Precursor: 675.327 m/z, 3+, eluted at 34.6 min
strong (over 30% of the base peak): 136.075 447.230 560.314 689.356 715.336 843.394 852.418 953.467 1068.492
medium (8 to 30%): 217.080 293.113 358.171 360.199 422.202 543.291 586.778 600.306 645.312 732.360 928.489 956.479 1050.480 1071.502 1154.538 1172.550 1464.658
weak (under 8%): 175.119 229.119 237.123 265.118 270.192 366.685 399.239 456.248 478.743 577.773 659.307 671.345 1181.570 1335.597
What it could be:
1. RIEGSGDQIDTYELSGGAR	almost certain
Share of listed intensity explained: 96%
Bond coverage: 14 of 18
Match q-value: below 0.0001
Neutral mass: 2022.959 Da
Fragment ions:
| m/z | ion |
|---|---|
| 136.075 | imm(Y) |
| 175.119 | y1 |
| 217.080 | internal DT |
| 229.119 | internal ID |
| 237.123 | internal TY-CO |
| 265.118 | internal TY |
| 270.192 | b2 |
| 293.113 | internal YE |
| 358.171 | b7^2+ |
| 360.199 | y4 |
| 399.239 | b3 |
| 422.202 | b8^2+ |
| 447.230 | y5 |
| 478.743 | b9^2+ |
| 543.291 | b5 |
| 560.314 | y6 |
| 577.773 | b11-H2O^2+ |
| 586.778 | b11^2+ |
| 600.306 | b6 |
| 659.307 | b12-H2O^2+ |
| 671.345 | y7-H2O |
| 689.356 | y7 |
| 715.336 | b7 |
| 843.394 | b8 |
| 852.418 | y8 |
| 928.489 | a9 |
| 953.467 | y9 |
| 956.479 | b9 |
| 1050.480 | y10-H2O |
| 1068.492 | y10 |
| 1071.502 | b10 |
| 1154.538 | b11-H2O |
| 1172.550 | b11 |
| 1181.570 | y11 |
| 1464.658 | b13 |

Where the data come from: Species listed for the study: Homo sapiens and Mus musculus. Cleaved with trypsin. For these spectra the fragmentation method was HCD.